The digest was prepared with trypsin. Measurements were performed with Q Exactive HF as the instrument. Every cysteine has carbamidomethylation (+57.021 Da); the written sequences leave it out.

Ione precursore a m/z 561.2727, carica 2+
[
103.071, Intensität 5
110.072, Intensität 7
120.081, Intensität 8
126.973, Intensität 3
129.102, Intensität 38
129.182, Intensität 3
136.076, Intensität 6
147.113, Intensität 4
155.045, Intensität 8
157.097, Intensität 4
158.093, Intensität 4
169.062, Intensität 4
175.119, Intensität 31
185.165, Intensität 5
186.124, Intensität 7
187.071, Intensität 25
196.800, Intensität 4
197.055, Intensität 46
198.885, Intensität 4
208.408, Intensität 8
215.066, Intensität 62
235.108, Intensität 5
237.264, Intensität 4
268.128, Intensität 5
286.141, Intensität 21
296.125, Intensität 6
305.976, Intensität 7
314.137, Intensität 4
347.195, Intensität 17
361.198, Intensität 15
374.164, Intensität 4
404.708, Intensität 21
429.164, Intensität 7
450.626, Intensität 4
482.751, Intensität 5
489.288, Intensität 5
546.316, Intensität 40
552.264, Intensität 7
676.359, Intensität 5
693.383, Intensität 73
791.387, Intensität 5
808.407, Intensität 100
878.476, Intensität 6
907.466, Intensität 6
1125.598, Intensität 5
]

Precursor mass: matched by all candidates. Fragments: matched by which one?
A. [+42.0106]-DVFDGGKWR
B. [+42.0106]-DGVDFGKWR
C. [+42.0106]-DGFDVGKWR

Option B.

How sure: 85%
Assignments: 120.081 imm F; 129.102 int GV-CO; 157.097 int GV; 158.093 y1-NH3; 175.119 y1; 186.124 int GK; 187.071 a2; 197.055 b2-H2O; 215.066 b2; 286.141 a3; 296.125 b3-H2O; 314.137 b3; 347.195 y5++; 361.198 y2; 404.708 y6++; 429.164 b4; 482.751 y8++; 489.288 y3; 546.316 y4; 552.264 precursor-H2O++; 676.359 y5-NH3; 693.383 y5; 791.387 y6-NH3; 808.407 y6; 907.466 y7